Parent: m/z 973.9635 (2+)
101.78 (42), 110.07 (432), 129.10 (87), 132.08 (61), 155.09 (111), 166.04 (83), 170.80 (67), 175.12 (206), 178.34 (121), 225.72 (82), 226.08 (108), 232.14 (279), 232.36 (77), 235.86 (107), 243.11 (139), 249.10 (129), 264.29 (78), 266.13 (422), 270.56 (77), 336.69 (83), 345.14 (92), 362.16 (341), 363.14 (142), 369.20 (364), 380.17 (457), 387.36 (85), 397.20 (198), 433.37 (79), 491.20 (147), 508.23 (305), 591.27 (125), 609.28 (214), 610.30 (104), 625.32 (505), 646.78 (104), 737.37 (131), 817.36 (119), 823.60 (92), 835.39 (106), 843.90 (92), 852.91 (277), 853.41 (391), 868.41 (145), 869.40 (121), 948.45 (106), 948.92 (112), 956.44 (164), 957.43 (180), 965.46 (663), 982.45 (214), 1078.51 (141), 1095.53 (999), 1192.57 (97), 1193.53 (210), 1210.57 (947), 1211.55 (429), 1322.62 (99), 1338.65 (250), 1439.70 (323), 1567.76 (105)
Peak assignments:
175.12	y1
232.14	y2
369.20	y3
625.32	y5
868.41	y7
982.45	y8
1095.53	y9
1210.57	y10
1338.65	y11
1439.70	y12
1567.76	y13
852.91	y14++
243.11	b2
380.17	b3
508.23	b4
609.28	b5
737.37	b6
1322.62	b11
1078.51	y9-NH3
1192.57	y10-H2O
1193.53	y10-NH3
843.90	y14-H2O++
226.08	b2-NH3
362.16	b3-H2O
363.14	b3-NH3
491.20	b4-NH3
591.27	b5-H2O
948.45	b8-NH3
965.46	precursor-NH3++
266.13	QH internal
110.07	H immonium
853.41	y14++ isotope
Peptide call: NQHQTKN[+0.9840]LNQDQQHGR (firm, 99%)
Modified residues: deamidation on N7
Chemical formula: C77H123N31O29
Bond coverage: 12 of 15
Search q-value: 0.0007
Source protein: Semenogelin-1 (SEMG1, P04279)
Position in protein: 266-281
Species: Homo sapiens
Precursor neutral mass: 1945.912 Da
Order taken from the database: N1-Q2, Q10-D11

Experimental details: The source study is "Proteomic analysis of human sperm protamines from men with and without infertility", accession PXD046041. Material from Homo sapiens was analysed. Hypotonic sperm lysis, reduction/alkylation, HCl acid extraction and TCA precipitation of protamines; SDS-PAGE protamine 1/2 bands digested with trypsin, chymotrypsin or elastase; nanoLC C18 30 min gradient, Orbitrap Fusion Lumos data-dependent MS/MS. Conditions of this sample: material: sperm; extract: acid-extracted protamines, gel bands of protamine 1 and 2. Proteins were subjected to digestion with trypsin. Data acquired on Orbitrap Fusion Lumos.